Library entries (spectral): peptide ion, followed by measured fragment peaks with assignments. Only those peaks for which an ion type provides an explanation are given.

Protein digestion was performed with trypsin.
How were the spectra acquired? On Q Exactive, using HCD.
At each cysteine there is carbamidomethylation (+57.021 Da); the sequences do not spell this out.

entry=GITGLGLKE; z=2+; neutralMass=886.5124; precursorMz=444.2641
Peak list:
74.061;10 [imm(T)]
84.045;5 [imm(E-H2O)]
84.081;6 [imm(K-NH3)]
86.097;100 [imm(L/I)]
102.056;5 [imm(E)]
143.118;54 [a2]
148.061;5 [y1]
159.076;4 [int. TG]
171.113;23 [b2]
197.129;3 [int. IT-H2O]
215.139;9 [int. IT]
228.135;3 [int. GLG]
242.186;2 [int. LK]
272.160;4 [b3]
276.155;9 [y2]
311.171;4 [b4-H2O]
329.182;3 [b4]
371.230;4 [y3-H2O]
389.245;2 [y3]
414.269;3 [a5]
435.259;3 [precursor-H2O++]
442.267;3 [b5]
446.260;10 [y4]
559.343;3 [y5]
616.367;9 [y6]
717.417;19 [y7]
END
Conf.: 99%

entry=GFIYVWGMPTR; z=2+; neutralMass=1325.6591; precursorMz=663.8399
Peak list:
120.081;46 [imm(F)]
136.076;29 [imm(Y)]
159.092;15 [imm(W)]
175.119;25 [y1]
177.102;18 [a2]
205.097;26 [b2]
235.144;13 [int. YV-CO]
249.160;9 [int. IY-CO]
263.139;7 [int. YV]
277.154;13 [int. IY]
318.181;45 [b3]
356.192;9 [y3-NH3]
373.219;21 [y3]
481.244;10 [b4]
504.260;13 [y4]
561.282;56 [y5]
747.360;100 [y6]
846.428;46 [y7]
1009.493;56 [y8]
1122.575;6 [y9]
END
Conf.: 99%

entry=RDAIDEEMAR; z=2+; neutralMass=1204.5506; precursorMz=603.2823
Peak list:
84.045;18 [imm(E-H2O)]
86.097;100 [imm(L/I)]
102.056;16 [imm(E)]
104.053;23 [imm(M)]
112.087;15 [imm(R-NH3)]
158.093;26 [y1-NH3]
175.119;100 [y1]
272.134;15 [b2]
332.127;28 [int. EMA]
377.195;13 [y3]
506.238;13 [y4]
571.282;36 [b5]
594.277;32 [precursor-H2O++]
594.770;85 [precursor-NH3++]
635.281;36 [y5]
829.362;21 [b7]
934.421;13 [y8]
960.411;15 [b8]
1031.451;18 [b9]
END
Conf.: 99%